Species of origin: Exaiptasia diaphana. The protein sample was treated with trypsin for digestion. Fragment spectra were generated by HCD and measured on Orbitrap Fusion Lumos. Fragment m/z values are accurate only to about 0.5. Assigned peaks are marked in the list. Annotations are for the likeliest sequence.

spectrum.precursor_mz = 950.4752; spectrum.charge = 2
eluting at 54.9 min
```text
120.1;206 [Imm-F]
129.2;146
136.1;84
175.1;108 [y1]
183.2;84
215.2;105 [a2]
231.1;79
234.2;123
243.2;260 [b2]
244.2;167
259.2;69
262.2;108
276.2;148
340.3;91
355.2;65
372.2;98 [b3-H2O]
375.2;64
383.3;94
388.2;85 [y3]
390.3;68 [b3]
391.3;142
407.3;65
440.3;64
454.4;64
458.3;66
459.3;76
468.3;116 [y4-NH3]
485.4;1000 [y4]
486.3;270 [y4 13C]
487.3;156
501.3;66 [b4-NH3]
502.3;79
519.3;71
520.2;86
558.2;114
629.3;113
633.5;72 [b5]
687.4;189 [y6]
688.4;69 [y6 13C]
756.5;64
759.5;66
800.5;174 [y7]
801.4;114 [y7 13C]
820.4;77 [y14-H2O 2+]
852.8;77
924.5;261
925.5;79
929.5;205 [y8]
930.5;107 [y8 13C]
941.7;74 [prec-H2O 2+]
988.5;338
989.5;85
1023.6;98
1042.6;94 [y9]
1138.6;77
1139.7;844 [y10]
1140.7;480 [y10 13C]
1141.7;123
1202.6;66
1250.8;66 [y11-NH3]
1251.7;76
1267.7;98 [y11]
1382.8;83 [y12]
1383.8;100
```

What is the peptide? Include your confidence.
IEFQDQPIEISDPNVR (almost certain)